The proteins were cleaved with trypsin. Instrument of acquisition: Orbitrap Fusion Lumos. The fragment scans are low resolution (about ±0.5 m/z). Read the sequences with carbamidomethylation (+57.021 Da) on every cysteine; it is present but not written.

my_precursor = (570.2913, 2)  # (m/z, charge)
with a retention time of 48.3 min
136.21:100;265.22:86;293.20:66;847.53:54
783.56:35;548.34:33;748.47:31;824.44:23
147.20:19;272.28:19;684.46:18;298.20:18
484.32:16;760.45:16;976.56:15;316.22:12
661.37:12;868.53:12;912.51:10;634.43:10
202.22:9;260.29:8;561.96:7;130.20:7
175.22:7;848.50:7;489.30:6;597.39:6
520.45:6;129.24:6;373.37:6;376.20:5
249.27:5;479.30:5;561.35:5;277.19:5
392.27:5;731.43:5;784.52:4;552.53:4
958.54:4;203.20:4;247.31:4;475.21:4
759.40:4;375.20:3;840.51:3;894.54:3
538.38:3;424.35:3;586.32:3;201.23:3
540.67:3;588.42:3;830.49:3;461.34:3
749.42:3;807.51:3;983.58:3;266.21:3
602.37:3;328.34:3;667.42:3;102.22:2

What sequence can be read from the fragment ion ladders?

The precursor's neutral mass is 1138.568 Da, given m/z 570.2913 and charge 2+.

y series read C-terminus first; origin at water plus a proton (19.018):
y1 147.20: +128.18 = K/Q
y2 260.29: +113.09 = L/I
y3 373.37: +113.08 = L/I
y4 520.45: +147.08 = tentatively F, or M(+15.99)
y5 634.43: +113.98 = N
y6 748.47: +114.04 = N
y7 847.53: +99.06 = V
y8 976.56: +129.03 = E
Last y ion to MH+: 163.02 = Y

Stepping through the b ions from the N-terminus, beginning from a proton (1.007):
b2 293.20: +292.19 = perhaps E + Y (order unknown)
b3 392.27: +99.07 = V

Result: YEVNN{147.08}LL(K/Q), incomplete where a mass is shown. I and L are not distinguished.

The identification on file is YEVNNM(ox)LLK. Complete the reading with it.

M(ox) accounts for the 147.08 gap (calc. 147.035).
The whole peptide comes to 1138.569 Da, against 1138.568 measured.

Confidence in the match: 99%
Labelled peaks:
129.24: y1-18
130.20: y1-17
147.20: y1
260.29: y2
265.22: a2
293.20: b2
373.37: y3
392.27: b3
424.35: y7^2+
489.30: b4-17
520.45: y4
561.35: parent-18^2+
602.37: b5-18
634.43: y5
731.43: y6-17
748.47: y6
830.49: y7-17
847.53: y7
848.50: y7 M+1
958.54: y8-18
976.56: y8